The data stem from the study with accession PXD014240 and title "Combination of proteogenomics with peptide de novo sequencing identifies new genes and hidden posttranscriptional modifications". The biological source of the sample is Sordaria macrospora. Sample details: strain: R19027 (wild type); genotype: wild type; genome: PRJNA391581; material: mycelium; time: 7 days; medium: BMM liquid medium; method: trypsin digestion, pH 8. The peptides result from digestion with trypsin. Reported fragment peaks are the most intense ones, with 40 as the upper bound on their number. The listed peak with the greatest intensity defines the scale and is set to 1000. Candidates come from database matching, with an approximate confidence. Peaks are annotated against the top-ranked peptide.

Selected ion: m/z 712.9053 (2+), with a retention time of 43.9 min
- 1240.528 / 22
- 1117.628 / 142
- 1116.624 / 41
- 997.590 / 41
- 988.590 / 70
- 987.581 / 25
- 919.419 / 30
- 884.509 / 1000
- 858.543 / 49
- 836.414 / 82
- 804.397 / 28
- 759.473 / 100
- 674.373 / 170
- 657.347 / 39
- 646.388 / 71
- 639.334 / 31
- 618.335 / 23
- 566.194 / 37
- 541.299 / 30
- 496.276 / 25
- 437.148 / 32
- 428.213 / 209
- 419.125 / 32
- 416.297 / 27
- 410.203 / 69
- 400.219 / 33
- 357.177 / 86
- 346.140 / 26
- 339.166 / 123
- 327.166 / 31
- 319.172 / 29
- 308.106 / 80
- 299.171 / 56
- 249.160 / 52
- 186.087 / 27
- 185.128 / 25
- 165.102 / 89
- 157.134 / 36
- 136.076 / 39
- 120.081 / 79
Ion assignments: 674.373 y6 | 884.509 y8 +PI | 997.590 y9 +I | 357.177 b3 +ELN | 428.213 b4 +A | 541.299 b5 +I | 657.347 y6-NH3 | 339.166 b3-H2O | 410.203 b4-H2O | 400.219 a4 | 157.134 int(AI-CO) | 185.128 int(AI) | 186.087 int(NA) | 299.171 int(LNA)
Putative peptide: ELNAIPIPPPHAR
Estimated probability: 90%
Formula: C65H105N19O17
Calculated mass: 1423.7936 Da
Mass error: +1.7 ppm
Intensity explained: 60%
Bonds covered: 4 of 12
From protein: HECT-type E3 ubiquitin transferase (SMACR_06263, A0A8S8ZDN5)
Position in protein: 2684-2696
Species: Sordaria macrospora
Precursor neutral mass: 1423.796 Da
Stretches of unproven order: E1-N3, P6-I7, P8-R13
Another precursor seems to contribute: FC(cam)EEVLTELRK (2+), giving 308.106 b2 | 416.297 y3 | 437.148 b3 | 566.194 b4 | 646.388 y5 | 759.473 y6 | 858.543 y7 | 987.581 y8 | 1116.624 y9